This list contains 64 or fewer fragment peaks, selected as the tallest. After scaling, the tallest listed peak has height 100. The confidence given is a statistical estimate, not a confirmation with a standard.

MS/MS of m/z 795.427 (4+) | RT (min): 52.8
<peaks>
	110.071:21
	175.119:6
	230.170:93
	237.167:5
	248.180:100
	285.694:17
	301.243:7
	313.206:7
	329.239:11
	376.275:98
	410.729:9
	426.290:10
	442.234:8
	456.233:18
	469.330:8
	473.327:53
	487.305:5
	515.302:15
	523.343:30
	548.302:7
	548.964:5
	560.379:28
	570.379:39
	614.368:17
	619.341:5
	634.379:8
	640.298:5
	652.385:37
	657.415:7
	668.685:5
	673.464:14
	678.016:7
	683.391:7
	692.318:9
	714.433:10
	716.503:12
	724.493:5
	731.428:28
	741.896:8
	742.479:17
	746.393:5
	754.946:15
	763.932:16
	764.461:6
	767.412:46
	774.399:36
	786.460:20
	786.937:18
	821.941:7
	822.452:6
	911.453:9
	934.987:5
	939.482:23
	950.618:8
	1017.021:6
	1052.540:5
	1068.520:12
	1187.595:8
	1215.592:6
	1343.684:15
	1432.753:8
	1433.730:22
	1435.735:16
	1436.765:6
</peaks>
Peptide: [TMT6plex]-VGEVC[Carbamidomethyl]HITC[Carbamidomethyl]K[TMT6plex]PEYAYGAAGSPPK[TMT6plex], fairly high
Theoretical neutral mass: 3177.6560 Da
Share of listed intensity explained: 44%
Bonds covered: 13 of 22
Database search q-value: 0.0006
From protein: Peptidyl-prolyl cis-trans isomerase FKBP4 (Fkbp4, P30416)
Position in protein: 99-121
Taxon: Mus musculus
Observed mass: 3177.679 Da
Peaks accounted for: imm. H 110.071, intact tag 230.170, y2 2+ 237.167, y3 2+ 285.694, a1 301.243, b1 329.239, y1 376.275, b6 2+ 456.233, y2 473.327, a3 487.305, b3 515.302, b10 3+ 548.302, y3 570.379, b4 614.368, int. TC[Carbamidomethyl]K[TMT6plex] 619.341, y4 657.415, b13 3+ 678.016, y5 714.433, b5 774.399, b10 2+ 821.941, b6 911.453, b12 2+ 934.987

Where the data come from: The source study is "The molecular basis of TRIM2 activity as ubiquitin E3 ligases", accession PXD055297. The study's record names Homo sapiens and Mus musculus. Experimental condition: method: TMT isobaric labelling, high pH reversed-phase fractionation, nanoLC-MS/MS DDA; fraction: fraction 3. Cleaved with trypsin. Peptides were fragmented with HCD.